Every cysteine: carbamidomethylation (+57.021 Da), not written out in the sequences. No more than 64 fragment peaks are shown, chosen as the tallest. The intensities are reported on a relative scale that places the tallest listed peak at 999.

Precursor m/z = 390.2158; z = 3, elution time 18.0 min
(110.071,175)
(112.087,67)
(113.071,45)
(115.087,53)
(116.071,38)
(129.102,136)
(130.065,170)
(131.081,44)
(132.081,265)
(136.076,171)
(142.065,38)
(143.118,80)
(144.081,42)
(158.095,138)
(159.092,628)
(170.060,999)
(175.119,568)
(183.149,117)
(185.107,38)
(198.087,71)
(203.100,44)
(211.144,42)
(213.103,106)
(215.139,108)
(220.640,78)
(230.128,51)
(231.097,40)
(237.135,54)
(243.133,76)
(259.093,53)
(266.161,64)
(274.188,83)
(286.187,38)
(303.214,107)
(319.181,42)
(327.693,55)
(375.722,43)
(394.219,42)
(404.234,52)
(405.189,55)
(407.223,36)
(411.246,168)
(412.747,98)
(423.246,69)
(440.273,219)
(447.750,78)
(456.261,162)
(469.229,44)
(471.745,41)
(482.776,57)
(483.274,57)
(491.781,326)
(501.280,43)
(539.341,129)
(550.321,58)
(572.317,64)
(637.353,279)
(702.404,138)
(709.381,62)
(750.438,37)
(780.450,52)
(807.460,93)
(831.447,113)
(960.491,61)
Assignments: 175.119 = y1 +R, 274.188 = y2 +V, 411.246 = y3 +H, 327.693 = y5²⁺ +SR, 412.747 = y7²⁺ +GL, 456.261 = y8²⁺ +S, 491.781 = y9²⁺ +A, 394.219 = y3-NH3, 550.321 = y4-NH3, 637.353 = y5-NH3, 319.181 = y5-NH3²⁺, 750.438 = y6-NH3, 375.722 = y6-NH3²⁺, 807.460 = y7-NH3, 404.234 = y7-NH3²⁺, 447.750 = y8-NH3²⁺, 482.776 = y9-H2O²⁺, 230.128 = a2, 237.135 = int(HV), 110.071 = Imm-H, 112.087 = Imm-R-NH3, 159.092 = Imm-W, 483.274 = y9-H2O²⁺ 13C
Assignment: WASGLSRHVR
Confidence: 99%
Modifications: none
Elemental formula: C51H81N19O13
Calculated monoisotopic mass: 1167.6261 Da
Bonds covered: 7 of 9
Precursor neutral mass: 1167.626 Da
Residues whose order the peaks leave open: G4-L5, S6-R7

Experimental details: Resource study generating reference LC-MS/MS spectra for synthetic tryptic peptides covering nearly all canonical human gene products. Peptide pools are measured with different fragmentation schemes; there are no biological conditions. Sample conditions: run type: standard. Spectra were acquired by HCD fragmentation. The peptides are synthetic standards.